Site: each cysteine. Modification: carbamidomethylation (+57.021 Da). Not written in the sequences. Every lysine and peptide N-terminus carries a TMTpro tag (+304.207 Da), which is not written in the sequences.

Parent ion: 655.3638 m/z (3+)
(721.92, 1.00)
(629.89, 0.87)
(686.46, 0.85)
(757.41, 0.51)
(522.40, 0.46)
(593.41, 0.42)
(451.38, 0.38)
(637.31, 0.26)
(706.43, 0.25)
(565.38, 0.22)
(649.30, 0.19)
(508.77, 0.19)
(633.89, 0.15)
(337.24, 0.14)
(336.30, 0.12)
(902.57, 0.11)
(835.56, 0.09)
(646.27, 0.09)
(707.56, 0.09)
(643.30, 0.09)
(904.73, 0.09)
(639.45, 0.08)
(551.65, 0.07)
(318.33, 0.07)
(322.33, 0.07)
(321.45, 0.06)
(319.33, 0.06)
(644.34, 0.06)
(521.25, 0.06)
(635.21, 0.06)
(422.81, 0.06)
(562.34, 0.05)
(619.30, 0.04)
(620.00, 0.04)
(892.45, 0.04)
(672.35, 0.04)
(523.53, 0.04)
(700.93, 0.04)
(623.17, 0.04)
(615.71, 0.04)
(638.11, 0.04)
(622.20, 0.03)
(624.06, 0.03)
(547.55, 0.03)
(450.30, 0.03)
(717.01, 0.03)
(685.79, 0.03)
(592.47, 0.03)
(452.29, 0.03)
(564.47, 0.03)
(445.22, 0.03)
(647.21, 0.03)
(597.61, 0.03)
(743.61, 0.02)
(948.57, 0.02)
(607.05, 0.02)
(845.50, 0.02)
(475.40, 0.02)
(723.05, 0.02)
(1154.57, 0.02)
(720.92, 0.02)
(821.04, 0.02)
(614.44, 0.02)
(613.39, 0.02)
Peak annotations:
451.38	y1 +K
522.40	y2 +A
593.41	y3 +A
706.43	y4 +L
835.56	y5 +E
948.57	y6 +L
508.77	b6²⁺
565.38	b7²⁺ +L
686.46	b9²⁺ +EL
721.92	b10²⁺ +A
757.41	b11²⁺ +A
649.30	precursor-H2O³⁺
452.29	y1 13C
523.53	y2 13C
707.56	y4 13C
Interpretation: CIEHGDLELAAK, 99%
Theoretical neutral mass: 1963.0694 Da
Matched intensity: 58%
Organism: Homo sapiens
Specificity: one end was not made by the enzyme

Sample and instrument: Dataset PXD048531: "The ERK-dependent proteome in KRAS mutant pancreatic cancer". The sample was prepared from Homo sapiens. Recorded for this sample: material: cultured cells; health: pancreatic ductal adenocarcinoma (KRAS mutant); extract: total peptides (global proteome); multiplexed conditions: SCH772984 1 uM vs vehicle (DMSO), 1 h and 24 h; fraction: 16. Proteins were subjected to digestion with trypsin. Tandem mass spectra were obtained on Orbitrap Fusion Lumos by means of CID fragmentation. Fragment m/z values are accurate only to about 0.5.